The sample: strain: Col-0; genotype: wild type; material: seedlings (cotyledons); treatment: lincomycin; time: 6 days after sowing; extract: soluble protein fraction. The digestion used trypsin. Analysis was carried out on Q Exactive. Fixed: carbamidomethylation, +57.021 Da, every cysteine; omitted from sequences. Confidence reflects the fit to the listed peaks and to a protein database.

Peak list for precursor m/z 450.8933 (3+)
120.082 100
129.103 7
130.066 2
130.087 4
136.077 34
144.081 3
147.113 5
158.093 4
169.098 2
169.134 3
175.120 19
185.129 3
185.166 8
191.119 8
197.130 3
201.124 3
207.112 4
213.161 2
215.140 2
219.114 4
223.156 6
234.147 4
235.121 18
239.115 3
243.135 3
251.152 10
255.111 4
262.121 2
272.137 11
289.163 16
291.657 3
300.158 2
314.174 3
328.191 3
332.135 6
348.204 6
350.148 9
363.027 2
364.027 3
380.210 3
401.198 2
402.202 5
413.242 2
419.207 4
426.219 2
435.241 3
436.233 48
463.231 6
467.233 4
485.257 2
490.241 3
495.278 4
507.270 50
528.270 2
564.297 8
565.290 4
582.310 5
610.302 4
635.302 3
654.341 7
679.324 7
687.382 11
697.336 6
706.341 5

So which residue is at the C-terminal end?
Arginine (R).

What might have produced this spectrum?
DPHLFSFAFNR (confident, 99%)

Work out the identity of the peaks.
imm F = 120.082, y4 = 507.270, y3 = 436.233, y1 = 175.120, internal-PH = 235.121, y2 = 289.163, y2-NH3 = 272.137, internal-HL = 251.152, b3 = 350.148, internal-FA-CO = 191.119, y5 = 654.341, b6-H2O = 679.324, b4 = 463.231, b3-H2O = 332.135, b6 = 697.336, internal-PHL = 348.204, internal-HL-CO = 223.156, a5 = 582.310, b5 = 610.302, y1-NH3 = 158.093, y3-NH3 = 419.207, internal-FA = 219.114, internal-PHLF = 495.278, y4-NH3 = 490.241, a4 = 435.241, internal-HLFS = 485.257, internal-FN = 262.121

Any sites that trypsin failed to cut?
The peptide contains none.

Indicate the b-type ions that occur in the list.
b3, b4, b5 and b6.

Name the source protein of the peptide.
Villin-2 (VLN2, O81644), residues 620 to 630 (shared; other genes: 3).

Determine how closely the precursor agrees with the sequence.
The error is +4.7 ppm relative to the theoretical m/z of 450.8912.